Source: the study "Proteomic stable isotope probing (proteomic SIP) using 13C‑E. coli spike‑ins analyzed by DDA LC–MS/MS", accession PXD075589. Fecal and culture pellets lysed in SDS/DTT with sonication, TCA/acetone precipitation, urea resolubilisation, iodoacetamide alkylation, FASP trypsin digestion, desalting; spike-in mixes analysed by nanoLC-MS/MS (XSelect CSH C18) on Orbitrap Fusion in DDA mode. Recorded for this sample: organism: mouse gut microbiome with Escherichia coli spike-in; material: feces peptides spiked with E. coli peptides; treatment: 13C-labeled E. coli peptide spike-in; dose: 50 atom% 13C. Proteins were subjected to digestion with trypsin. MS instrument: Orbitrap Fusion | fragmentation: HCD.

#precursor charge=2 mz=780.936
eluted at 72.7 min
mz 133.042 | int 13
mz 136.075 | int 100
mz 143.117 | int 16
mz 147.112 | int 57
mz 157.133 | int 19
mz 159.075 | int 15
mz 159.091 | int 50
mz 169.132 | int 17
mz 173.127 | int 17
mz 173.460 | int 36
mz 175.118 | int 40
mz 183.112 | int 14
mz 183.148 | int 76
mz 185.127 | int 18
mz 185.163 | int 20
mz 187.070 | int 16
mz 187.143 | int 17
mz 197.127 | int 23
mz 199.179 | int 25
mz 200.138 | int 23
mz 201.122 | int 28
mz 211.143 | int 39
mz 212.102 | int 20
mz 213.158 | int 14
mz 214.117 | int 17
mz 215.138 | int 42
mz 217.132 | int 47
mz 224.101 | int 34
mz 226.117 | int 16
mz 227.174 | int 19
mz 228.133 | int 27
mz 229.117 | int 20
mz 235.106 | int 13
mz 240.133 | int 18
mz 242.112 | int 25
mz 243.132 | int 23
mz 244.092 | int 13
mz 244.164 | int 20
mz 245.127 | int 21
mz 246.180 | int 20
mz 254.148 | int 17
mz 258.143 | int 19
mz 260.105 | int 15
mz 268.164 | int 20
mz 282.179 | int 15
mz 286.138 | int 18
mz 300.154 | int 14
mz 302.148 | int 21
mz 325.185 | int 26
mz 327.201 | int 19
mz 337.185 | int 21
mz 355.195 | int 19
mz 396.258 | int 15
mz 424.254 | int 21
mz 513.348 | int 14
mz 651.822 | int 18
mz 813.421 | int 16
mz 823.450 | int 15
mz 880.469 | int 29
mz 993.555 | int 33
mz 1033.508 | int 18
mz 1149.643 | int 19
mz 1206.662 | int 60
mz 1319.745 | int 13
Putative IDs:
* GSPLGGVITNYLLEK (0.90)
Mods: none | Calculated mass: 1559.8559 Da | Matched intensity: 35% | Bond coverage: 6 of 14 | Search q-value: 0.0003 | Order not fixed by the main ion series: G1-P3, G6-V7, T9-E14
Identified fragments:
mz 133.042 | int 13 | ion unassigned
mz 136.075 | int 100 | ion Y immonium
mz 143.117 | int 16 | ion unassigned
mz 147.112 | int 57 | ion y1
mz 157.133 | int 19 | ion unassigned
mz 159.075 | int 15 | ion unassigned
mz 159.091 | int 50 | ion unassigned
mz 169.132 | int 17 | ion unassigned
mz 173.127 | int 17 | ion unassigned
mz 173.460 | int 36 | ion unassigned
mz 175.118 | int 40 | ion unassigned
mz 183.112 | int 14 | ion unassigned
mz 183.148 | int 76 | ion unassigned
mz 185.127 | int 18 | ion unassigned
mz 185.163 | int 20 | ion unassigned
mz 187.070 | int 16 | ion unassigned
mz 187.143 | int 17 | ion unassigned
mz 197.127 | int 23 | ion unassigned
mz 199.179 | int 25 | ion unassigned
mz 200.138 | int 23 | ion unassigned
mz 201.122 | int 28 | ion unassigned
mz 211.143 | int 39 | ion unassigned
mz 212.102 | int 20 | ion unassigned
mz 213.158 | int 14 | ion unassigned
mz 214.117 | int 17 | ion a3
mz 215.138 | int 42 | ion unassigned
mz 217.132 | int 47 | ion unassigned
mz 224.101 | int 34 | ion b3-H2O
mz 226.117 | int 16 | ion unassigned
mz 227.174 | int 19 | ion unassigned
mz 228.133 | int 27 | ion internal-LGG
mz 229.117 | int 20 | ion unassigned
mz 235.106 | int 13 | ion unassigned
mz 240.133 | int 18 | ion unassigned
mz 242.112 | int 25 | ion b3
mz 243.132 | int 23 | ion unassigned
mz 244.092 | int 13 | ion unassigned
mz 244.164 | int 20 | ion unassigned
mz 245.127 | int 21 | ion unassigned
mz 246.180 | int 20 | ion unassigned
mz 254.148 | int 17 | ion unassigned
mz 258.143 | int 19 | ion y2-H2O
mz 260.105 | int 15 | ion unassigned
mz 268.164 | int 20 | ion internal-PLG
mz 282.179 | int 15 | ion unassigned
mz 286.138 | int 18 | ion unassigned
mz 300.154 | int 14 | ion unassigned
mz 302.148 | int 21 | ion unassigned
mz 325.185 | int 26 | ion internal-PLGG
mz 327.201 | int 19 | ion a4
mz 337.185 | int 21 | ion b4-H2O
mz 355.195 | int 19 | ion b4
mz 396.258 | int 15 | ion unassigned
mz 424.254 | int 21 | ion internal-PLGGV
mz 513.348 | int 14 | ion unassigned
mz 651.822 | int 18 | ion unassigned
mz 813.421 | int 16 | ion unassigned
mz 823.450 | int 15 | ion unassigned
mz 880.469 | int 29 | ion y7
mz 993.555 | int 33 | ion y8
mz 1033.508 | int 18 | ion unassigned
mz 1149.643 | int 19 | ion y10
mz 1206.662 | int 60 | ion y11
mz 1319.745 | int 13 | ion y12